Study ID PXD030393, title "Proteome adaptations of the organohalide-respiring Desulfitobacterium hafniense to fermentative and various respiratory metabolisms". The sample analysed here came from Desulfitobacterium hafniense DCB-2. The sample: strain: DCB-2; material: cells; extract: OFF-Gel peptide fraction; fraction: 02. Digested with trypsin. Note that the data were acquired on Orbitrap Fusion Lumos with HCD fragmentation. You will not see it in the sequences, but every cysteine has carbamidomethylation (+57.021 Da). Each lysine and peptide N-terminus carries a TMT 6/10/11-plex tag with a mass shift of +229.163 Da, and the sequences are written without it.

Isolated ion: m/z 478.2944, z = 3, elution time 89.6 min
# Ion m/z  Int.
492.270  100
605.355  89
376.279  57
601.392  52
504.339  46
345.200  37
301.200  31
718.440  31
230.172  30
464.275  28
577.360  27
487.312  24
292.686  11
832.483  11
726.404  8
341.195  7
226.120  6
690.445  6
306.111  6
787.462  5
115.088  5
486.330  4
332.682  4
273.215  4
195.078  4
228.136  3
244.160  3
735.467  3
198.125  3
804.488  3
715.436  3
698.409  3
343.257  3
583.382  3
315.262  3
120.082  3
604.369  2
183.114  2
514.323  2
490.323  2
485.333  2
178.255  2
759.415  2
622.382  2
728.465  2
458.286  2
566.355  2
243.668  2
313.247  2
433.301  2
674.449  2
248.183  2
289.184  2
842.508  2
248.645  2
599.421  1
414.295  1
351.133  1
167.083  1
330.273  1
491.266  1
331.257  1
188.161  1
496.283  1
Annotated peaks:
imm(F): 120.08
PQ-CO internal: 198.13
PQ internal: 226.12
LN internal: 228.14
cleaved tag: 230.17
y2-NH3 2+: 244.16
y3-NH3 2+: 292.69
y3 2+: 301.20
b1: 345.20
y1: 376.28
a2: 464.28
y2-H2O: 486.33
y2-NH3: 487.31
b2: 492.27
y2: 504.34
a3: 577.36
y3-H2O: 583.38
y3: 601.39
b3: 605.36
a4: 690.45
y4-NH3: 698.41
y4: 715.44
b4: 718.44
a5: 804.49
b5: 832.48
Candidate: DFILNPQK - secure
Mods: only the fixed ones | Molecular formula: C61[13C]8H111N13[15N]2O17 | Matched intensity: 86% | Backbone bonds with an ion: 7 of 7 | Protein's organism: Desulfitobacterium hafniense | Residues whose order the peaks leave open: none